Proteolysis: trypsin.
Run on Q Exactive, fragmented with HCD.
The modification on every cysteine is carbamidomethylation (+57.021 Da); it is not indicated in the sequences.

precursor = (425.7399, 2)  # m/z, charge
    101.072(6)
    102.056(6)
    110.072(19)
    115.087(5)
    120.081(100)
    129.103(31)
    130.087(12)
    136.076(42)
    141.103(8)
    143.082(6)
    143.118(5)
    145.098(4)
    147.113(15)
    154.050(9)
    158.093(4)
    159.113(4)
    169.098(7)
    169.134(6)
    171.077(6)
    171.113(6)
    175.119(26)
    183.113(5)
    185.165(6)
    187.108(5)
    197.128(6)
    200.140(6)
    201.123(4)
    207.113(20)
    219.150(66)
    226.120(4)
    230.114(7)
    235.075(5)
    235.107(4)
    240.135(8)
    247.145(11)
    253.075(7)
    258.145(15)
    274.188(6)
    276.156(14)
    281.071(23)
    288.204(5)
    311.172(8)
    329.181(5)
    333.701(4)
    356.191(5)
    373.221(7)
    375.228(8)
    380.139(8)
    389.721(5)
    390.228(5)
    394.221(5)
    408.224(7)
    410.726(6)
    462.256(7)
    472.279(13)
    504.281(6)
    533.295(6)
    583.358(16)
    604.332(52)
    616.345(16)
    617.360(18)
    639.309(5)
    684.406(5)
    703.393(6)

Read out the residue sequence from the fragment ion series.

Precursor record: m/z 425.7399 | charge 2+ | neutral mass 849.465 Da.

Starting from water plus a proton (19.018), the y series reads from the C-terminus:
y1 147.113: +128.095 = K
y2 276.156: +129.043 = E
y3 375.228: +99.072 = V
y4 462.256: +87.028 = S
y5 533.295: +71.039 = A
y6 604.332: +71.037 = A
y7 703.393: +99.061 = V
Last y ion to MH+: 147.08 = F

The matched peptide reads FVAASVEK and has a calculated mass of 849.460 Da.

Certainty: very strong, 99%
Peak identities:
- 147.113: y1
- 276.156: y2
- 375.228: y3
- 462.256: y4
- 533.295: y5
- 604.332: y6
- 703.393: y7
- 247.145: b2
- 129.103: y1-H2O
- 130.087: y1-NH3
- 258.145: y2-H2O
- 219.150: a2
- 230.114: int(AAS)
- 329.181: int(VAAS)
- 102.056: E immonium
- 120.081: F immonium